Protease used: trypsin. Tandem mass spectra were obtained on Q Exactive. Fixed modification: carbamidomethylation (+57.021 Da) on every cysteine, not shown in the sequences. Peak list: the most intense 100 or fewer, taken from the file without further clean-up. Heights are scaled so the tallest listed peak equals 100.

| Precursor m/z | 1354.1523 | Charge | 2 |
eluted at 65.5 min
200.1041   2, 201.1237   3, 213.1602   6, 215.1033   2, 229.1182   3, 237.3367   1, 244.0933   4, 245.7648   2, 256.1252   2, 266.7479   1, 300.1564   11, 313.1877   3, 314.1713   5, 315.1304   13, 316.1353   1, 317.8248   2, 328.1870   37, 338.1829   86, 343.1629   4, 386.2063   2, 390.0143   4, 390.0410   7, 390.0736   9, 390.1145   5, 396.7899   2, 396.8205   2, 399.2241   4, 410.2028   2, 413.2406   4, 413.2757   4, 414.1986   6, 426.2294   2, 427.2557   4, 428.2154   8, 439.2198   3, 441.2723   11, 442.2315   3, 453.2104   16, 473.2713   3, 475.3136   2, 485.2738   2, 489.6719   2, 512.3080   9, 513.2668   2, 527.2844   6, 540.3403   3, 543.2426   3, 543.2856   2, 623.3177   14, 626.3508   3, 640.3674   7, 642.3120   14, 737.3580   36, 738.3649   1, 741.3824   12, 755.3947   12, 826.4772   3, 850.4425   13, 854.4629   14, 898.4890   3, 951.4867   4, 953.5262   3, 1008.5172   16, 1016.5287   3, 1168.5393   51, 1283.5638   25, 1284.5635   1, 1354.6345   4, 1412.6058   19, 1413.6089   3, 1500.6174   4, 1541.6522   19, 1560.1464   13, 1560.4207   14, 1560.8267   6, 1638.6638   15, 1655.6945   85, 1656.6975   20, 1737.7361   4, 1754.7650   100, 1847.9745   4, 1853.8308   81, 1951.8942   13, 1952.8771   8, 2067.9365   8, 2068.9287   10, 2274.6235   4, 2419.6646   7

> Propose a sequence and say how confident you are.
LVDIAQDVVVNEEDCGTINGIDYR
Estimated probability: 99%
Could also be: nothing close

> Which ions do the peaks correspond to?
338.1829 [y2]; 453.2104 [y3]; 623.3177 [y5]; 737.3580 [y6]; 850.4425 [y7]; 951.4867 [y8]; 1008.5172 [y9]; 1168.5393 [y10]; 1283.5638 [y11]; 1412.6058 [y12]; 1541.6522 [y13]; 1655.6945 [y14]; 1754.7650 [y15]; 1853.8308 [y16]; 2067.9365 [y18]; 213.1602 [b2]; 328.1870 [b3]; 441.2723 [b4]; 512.3080 [b5]; 640.3674 [b6]; 755.3947 [b7]; 854.4629 [b8]; 953.5262 [b9]; 1638.6638 [y14-NH3]; 1737.7361 [y15-NH3]; 413.2757 [a4]; 200.1041 [internal AQ]; 201.1237 [internal DI-CO]; 215.1033 [internal VD]; 229.1182 [internal DI]; 244.0933 [internal QD]; 300.1564 [internal DIA]; 313.1877 [internal IAQ]; 314.1713 [internal DVV]; 315.1304 [internal AQD]; 343.1629 [internal QDV]; 386.2063 [internal GTIN]; 399.2241 [internal VDIA]; 413.2406 [internal DVVV]; 414.1986 [internal AQDV]; 428.2154 [internal DIAQ]; 442.2315 [internal QDVV]; 316.1353 [internal AQD M+1]; 738.3649 [y6 M+1]; 1284.5635 [y11 M+1]; 1413.6089 [y12 M+1]; 1656.6975 [y14 M+1]; 2068.9287 [y18 M+1]